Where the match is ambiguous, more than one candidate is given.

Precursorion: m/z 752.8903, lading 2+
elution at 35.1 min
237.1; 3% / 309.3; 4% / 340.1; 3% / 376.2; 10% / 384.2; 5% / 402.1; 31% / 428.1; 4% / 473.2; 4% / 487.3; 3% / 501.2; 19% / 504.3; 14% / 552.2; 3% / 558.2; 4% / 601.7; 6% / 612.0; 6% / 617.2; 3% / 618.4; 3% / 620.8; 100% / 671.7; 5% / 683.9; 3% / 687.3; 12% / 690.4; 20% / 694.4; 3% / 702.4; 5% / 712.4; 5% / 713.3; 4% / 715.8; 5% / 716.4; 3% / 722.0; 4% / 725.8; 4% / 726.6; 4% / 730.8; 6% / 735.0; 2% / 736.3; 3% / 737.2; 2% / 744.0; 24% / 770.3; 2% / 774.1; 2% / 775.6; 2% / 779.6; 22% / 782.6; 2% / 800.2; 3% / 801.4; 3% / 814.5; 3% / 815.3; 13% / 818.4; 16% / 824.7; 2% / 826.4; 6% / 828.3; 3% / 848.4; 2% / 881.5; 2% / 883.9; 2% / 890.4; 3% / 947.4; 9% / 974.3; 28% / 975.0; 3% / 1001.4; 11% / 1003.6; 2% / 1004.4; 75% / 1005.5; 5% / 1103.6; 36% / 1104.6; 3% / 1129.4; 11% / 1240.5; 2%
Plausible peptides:
- TYHVGEQWQK[TMT6plex] - high, 99%
PTMs: a TMT 6/10/11-plex tag on K10; Elemental formula: C66[13C]4H102N17[15N]O19; Error: -0.8 ppm; Share of listed intensity explained: 71%; Taxon: Homo sapiens; Measured neutral mass: 1503.766 Da
Fragment ions: 237.1 a2; 376.2 y1; 384.2 b3-H2O; 402.1 b3; 473.2 a4; 487.3 y2-NH3; 501.2 b4; 504.3 y2; 552.2 y7(2+); 558.2 b5; 620.8 y8(2+); 687.3 b6; 690.4 y3; 702.4 y9(2+); 744.0 precursor-H2O(2+); 815.3 b7; 818.4 y4; 947.4 y5; 1001.4 b8; 1004.4 y6; 1005.5 y6 isotope; 1103.6 y7; 1104.6 y7 isotope; 1129.4 b9

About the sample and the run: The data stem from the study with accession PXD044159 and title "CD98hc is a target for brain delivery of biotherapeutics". The biological source of the sample is Homo sapiens. The enzyme used for digestion was trypsin. For these measurements the instrument was Orbitrap Fusion and fragmentation was done by CID. Fragment tolerance: 0.5 m/z.